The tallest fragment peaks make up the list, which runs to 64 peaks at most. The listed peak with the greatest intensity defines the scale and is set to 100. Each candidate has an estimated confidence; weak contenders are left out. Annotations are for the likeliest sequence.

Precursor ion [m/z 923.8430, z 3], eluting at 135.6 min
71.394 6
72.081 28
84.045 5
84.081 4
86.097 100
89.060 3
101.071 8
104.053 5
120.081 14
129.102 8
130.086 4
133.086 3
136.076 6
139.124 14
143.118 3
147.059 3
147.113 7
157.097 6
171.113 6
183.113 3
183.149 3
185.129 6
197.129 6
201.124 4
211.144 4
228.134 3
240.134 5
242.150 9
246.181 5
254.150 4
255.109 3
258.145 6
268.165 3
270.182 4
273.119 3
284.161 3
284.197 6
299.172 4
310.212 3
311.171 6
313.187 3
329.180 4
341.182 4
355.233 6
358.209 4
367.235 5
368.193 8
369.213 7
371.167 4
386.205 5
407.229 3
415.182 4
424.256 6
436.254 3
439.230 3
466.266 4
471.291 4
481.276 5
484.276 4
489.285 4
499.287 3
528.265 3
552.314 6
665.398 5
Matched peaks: 147.11 (y1), 246.18 (y2), 489.29 (y4), 242.15 (b3), 299.17 (b4), 386.21 (b5), 499.29 (b6), 129.10 (y1-18), 130.09 (y1-17), 368.19 (b5-18), 481.28 (b6-18), 552.31 (b7-18), 665.40 (b8-18), 101.07 (a2), 358.21 (a5), 471.29 (a6), 143.12 (internal-LG-28), 157.10 (internal-VG), 171.11 (internal-LG), 183.11 (internal-SI-18), 185.13 (internal-AL), 201.12 (internal-SI), 240.13 (internal-LGS-18), 258.15 (internal-LGS), 270.18 (internal-GLV), 284.20 (internal-LLG), 329.18 (internal-ALGS), 355.23 (internal-ALLG), 72.08 (immonium V), 84.05 (immonium Q-17), 84.08 (immonium K-17), 86.10 (immonium L/I), 120.08 (immonium F)
ID: GALGSIALLGLVGTTVC[+71.0371]SAFQHLGWVK
Confidence in the match: 90%
Modified residues: propionamide on C17
Theoretical neutral mass: 2768.5047 Da
Error: +0.9 ppm
Share of listed intensity explained: 69%
Protein: Glutathione S-transferase 3, mitochondrial (MGST3, O14880)
Protein positions: 115-141
Residues whose order the peaks leave open: G1-L3, A7-L23, G24-W25

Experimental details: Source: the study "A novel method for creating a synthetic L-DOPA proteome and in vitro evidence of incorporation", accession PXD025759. Organism of origin: Homo sapiens. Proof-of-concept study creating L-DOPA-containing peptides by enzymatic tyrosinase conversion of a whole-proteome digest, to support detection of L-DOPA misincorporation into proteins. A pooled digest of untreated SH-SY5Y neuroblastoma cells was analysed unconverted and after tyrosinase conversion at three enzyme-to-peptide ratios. The sample: strain: SH-SY5Y; material: cell lysate tryptic digest (pooled, untreated cells); treatment: none (unconverted control digest); dose: none. Digestion was done with trypsin. The instrument was Q Exactive.